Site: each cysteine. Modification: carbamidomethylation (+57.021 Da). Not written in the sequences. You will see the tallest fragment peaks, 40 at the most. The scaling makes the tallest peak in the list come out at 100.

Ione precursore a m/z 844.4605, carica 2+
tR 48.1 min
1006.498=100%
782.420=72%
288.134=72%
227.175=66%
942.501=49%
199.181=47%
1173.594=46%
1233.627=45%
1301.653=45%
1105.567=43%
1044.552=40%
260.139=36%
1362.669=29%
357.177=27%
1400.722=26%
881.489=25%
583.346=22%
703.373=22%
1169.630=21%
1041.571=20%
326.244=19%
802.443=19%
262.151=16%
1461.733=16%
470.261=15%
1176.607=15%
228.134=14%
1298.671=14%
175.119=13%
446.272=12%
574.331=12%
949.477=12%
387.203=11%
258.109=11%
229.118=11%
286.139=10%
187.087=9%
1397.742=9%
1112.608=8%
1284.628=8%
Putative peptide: LIVEGAVGM(+15.99)VEQALSR
Confidence in the match: 90%
Modifications: oxidation on M9
Chemical formula: C72H126N20O24S
Monoisotopic mass: 1686.8975 Da
Explained intensity: 63%
Bond coverage: 13 of 15
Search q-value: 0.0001
Precursor neutral mass: 1686.906 Da
Peak assignments: 175.119 y1 +R; 262.151 y2 +S; 446.272 y4 +AL; 574.331 y5 +Q; 703.373 y6 +E; 802.443 y7 +V; 949.477 y8 +M(+15.99); 1006.498 y9 +G; 1105.567 y10 +V; 1176.607 y11 +A; 1233.627 y12 +G; 1362.669 y13 +E; 1461.733 y14 +V; 227.175 b2 +LI; 326.244 b3 +V; 583.346 b6 +EGA; 942.501 y9-CH4SO; 1041.571 y10-CH4SO; 1112.608 y11-CH4SO; 1169.630 y12-CH4SO; 1298.671 y13-CH4SO; 1397.742 y14-CH4SO; 199.181 a2; 228.134 internal GAV; 229.118 internal VE; 258.109 internal EQ; 286.139 internal VEG; 357.177 internal VEQ

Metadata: Proteins were proteolysed with trypsin. How were the spectra acquired? On Orbitrap Exploris 480, using HCD.